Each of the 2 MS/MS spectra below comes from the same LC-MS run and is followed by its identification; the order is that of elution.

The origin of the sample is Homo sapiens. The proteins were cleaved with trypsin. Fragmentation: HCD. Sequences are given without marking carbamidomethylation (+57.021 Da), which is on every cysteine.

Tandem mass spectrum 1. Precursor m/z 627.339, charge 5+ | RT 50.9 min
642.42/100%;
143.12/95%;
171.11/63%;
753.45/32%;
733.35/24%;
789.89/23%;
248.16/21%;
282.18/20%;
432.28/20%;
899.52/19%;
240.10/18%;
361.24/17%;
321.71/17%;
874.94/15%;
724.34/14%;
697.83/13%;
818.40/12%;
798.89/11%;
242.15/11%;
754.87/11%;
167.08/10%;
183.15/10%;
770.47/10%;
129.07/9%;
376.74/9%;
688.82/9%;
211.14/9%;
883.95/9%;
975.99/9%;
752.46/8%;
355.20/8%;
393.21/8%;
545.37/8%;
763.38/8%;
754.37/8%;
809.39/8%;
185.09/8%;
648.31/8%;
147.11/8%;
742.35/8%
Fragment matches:
mz,ion
147.11,y1 +K
248.16,y2 +T
361.24,y3 +L
432.28,y4 +A
545.37,y5 +L
642.42,y6 +P
321.71,y6++
770.47,y7 +Q
899.52,y8 +E
171.11,b2 +AV
242.15,b3 +A
883.95,b17++
975.99,b19++ +PS
752.46,y7-H2O
753.45,y7-NH3
376.74,y7-H2O++
818.40,b16-H2O++
874.94,b17-H2O++
143.12,a2
167.08,int(PS-H2O)
183.15,int(LP-CO)
185.09,int(PS)
211.14,int(LP)
282.18,int(PLA)
355.20,int(PSLG)
Peptide call: AVAPTMSLHGSHLYTSLPSLGLEQPLALTK (prob. 0.90)
Calculated monoisotopic mass: 3131.6689 Da
Cleavages seen: 12 of 29
Protein: Transcription cofactor vestigial-like protein 4 (VGLL4, Q14135)
Protein's organism: Homo sapiens
Neutral mass: 3131.659 Da
Stretches of unproven order: A1-V2, P4-L17, P18-S19, L20-L22

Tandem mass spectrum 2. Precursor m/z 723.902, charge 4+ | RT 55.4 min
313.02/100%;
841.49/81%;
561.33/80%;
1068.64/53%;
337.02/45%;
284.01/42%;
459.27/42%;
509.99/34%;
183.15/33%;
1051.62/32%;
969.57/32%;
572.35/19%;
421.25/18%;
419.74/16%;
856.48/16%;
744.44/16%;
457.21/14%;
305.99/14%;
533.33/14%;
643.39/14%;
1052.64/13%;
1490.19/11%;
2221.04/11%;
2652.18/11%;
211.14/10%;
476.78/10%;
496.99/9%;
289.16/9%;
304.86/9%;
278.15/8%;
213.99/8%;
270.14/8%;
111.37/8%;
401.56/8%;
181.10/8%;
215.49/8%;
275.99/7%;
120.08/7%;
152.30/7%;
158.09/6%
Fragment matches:
mz,ion
289.16,y3 +GGR
459.27,y5 +GL
572.35,y6 +L
643.39,y7 +A
744.44,y8 +T
841.49,y9 +P
421.25,y9++
1051.62,y11 +PL
158.09,y1-NH3
270.14,int(ATP)
Peptide call: (+42.01)-RGHAVPPTLVPLMNGSATPLPTALGLGGR (prob. 0.90)
Calculated monoisotopic mass: 2891.5804 Da
Cleavages seen: 7 of 28
Protein: Interferon regulatory factor 2-binding protein 2 (IRF2BP2, Q7Z5L9)
Protein's organism: Homo sapiens
Neutral mass: 2891.579 Da
Stretches of unproven order: R1-T18, P19-L20, G25-L26, G27-R29